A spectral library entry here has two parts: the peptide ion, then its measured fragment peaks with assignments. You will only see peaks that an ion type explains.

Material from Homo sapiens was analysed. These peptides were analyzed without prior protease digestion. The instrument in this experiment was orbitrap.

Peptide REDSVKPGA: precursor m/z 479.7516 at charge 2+
1) 70.066 = 22 [Imm-P]
2) 84.081 = 3 [Imm-K-NH3]
3) 112.088 = 1 [Imm-R-NH3]
4) 155.082 = 9 [internal-PG]
5) 244.129 = 71 [y3]
6) 372.224 = 2 [y4]
7) 401.177 = 10 [b3]
8) 471.237 = 2 [parent-NH3++]
9) 488.211 = 3 [b4]
10) 559.284 = 6 [a5]
11) 587.277 = 3 [b5]
12) 698.344 = 7 [b6-NH3]
13) 715.373 = 55 [b6]
14) 812.425 = 17 [b7]
15) 958.495 = 100 [parent]
Probability correct: 0.99

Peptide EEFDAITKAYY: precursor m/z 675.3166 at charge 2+
1) 120.081 = 100 [Imm-F]
2) 136.076 = 82 [Imm-Y]
3) 182.081 = 15 [y1]
4) 207.113 = 7 [internal-AY-CO]
5) 215.139 = 4 [internal-IT]
6) 230.150 = 28 [internal-TK]
7) 231.098 = 34 [a2]
8) 235.108 = 7 [internal-AY]
9) 241.082 = 16 [b2-H2O]
10) 259.093 = 25 [b2]
11) 263.103 = 21 [internal-FD]
12) 283.177 = 6 [internal-TKA-H2O]
13) 286.176 = 3 [internal-AIT]
14) 300.155 = 4 [internal-DAI]
15) 301.188 = 7 [internal-TKA]
16) 334.140 = 16 [internal-FDA]
17) 345.144 = 5 [y2]
18) 388.151 = 7 [b3-H2O]
19) 401.203 = 6 [internal-DAIT]
20) 414.271 = 6 [internal-AITK]
21) 464.251 = 5 [internal-TKAY]
22) 503.177 = 15 [b4-H2O]
23) 544.277 = 10 [y4]
24) 574.215 = 10 [b5-H2O]
25) 645.323 = 13 [y5]
26) 987.475 = 5 [b9-H2O]
27) 1005.488 = 4 [b9]
Probability correct: 0.99

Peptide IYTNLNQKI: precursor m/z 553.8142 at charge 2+
1) 86.097 = 100 [Imm-L/I]
2) 132.102 = 5 [y1]
3) 136.076 = 69 [Imm-Y]
4) 249.160 = 63 [a2]
5) 260.198 = 4 [y2]
6) 277.155 = 14 [b2]
7) 502.298 = 7 [y4]
8) 729.425 = 6 [y6]
9) 830.474 = 46 [y7]
10) 993.533 = 13 [y8]
Probability correct: 0.99